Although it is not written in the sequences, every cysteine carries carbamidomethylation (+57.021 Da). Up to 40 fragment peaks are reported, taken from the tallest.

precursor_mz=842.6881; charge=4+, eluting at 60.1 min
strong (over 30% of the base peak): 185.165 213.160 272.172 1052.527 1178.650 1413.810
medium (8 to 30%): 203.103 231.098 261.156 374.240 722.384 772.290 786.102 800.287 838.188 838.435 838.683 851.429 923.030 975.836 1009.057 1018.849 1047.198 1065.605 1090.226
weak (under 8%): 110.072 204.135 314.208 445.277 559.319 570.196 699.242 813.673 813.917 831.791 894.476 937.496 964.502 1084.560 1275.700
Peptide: VLTEDEMGHPEIGDAIARLKEVLEYNAIGGK
Assignment confidence: high, 99%
Could also be: -
Precursor mass error: +3.1 ppm
Share of listed intensity explained: 79%
Measured neutral mass: 3366.723 Da
Order not fixed by the main ion series: P10-E11, G13-D14, A15-V22, G30-K31
Ion assignments:
* 110.072 = imm(H)
* 185.165 = a2
* 203.103 = TE-28 internal
* 204.135 = y2
* 213.160 = b2
* 231.098 = TE internal
* 261.156 = y3
* 314.208 = b3
* 374.240 = y4
* 445.277 = y5
* 559.319 = y6
* 722.384 = y7
* 786.102 = y22^3
* 831.791 = y23^3
* 838.188 = parent-18^4
* 838.435 = parent-17^4
* 838.683 = parent-17^4 iso1
* 851.429 = y8
* 894.476 = y25^3
* 923.030 = y17^2
* 937.496 = y26^3
* 964.502 = y9
* 975.836 = y27^3
* 1009.057 = y19^2
* 1018.849 = y28^3
* 1052.527 = y29^3
* 1065.605 = y20^2
* 1090.226 = y30^3
* 1178.650 = y22^2
* 1275.700 = y24^2

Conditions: Organism(s): Homo sapiens. Cleaved with trypsin. The data were collected using HCD fragmentation.